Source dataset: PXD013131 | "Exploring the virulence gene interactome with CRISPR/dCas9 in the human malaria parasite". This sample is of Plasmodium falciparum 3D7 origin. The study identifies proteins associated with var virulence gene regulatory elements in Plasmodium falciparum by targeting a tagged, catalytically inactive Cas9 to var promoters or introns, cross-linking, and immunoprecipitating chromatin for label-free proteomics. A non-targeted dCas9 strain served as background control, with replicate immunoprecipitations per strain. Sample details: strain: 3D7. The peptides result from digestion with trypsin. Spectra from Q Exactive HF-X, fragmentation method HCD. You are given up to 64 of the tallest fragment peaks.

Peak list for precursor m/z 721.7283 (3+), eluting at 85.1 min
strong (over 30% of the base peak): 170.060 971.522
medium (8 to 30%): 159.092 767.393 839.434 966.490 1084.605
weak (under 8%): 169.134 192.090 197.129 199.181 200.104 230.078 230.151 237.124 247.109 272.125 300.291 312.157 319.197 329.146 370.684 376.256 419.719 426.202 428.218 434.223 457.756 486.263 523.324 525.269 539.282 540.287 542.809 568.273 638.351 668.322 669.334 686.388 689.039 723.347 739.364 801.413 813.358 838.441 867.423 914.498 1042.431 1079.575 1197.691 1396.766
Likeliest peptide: VPVDNLEAQLIGLDYFTKK [confident, 98%]
Chemical formula: C100H159N23O30
Mass error: +0.3 ppm
Share of listed intensity explained: 48%
Cleavages seen: 12 of 18
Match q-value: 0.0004
Organism: Plasmodium falciparum
Peak labels:
971.52 → y8
1084.61 → y9
966.49 → b9
767.39 → b7
686.39 → y5
169.13 → a2
801.41 → y6
668.32 → int. PVDNLE
197.13 → b2
200.10 → int. AQ
638.35 → b6
914.50 → y7
1079.58 → b10
1197.69 → y10
230.15 → int. TK
539.28 → int. PVDNL
329.15 → int. VDN
376.26 → y3
486.26 → y8^2
230.08 → int. DN
312.16 → int. PVD
428.22 → int. NLEA
525.27 → b5
523.32 → y4
426.20 → int. PVDN
457.76 → y7^2
542.81 → y9^2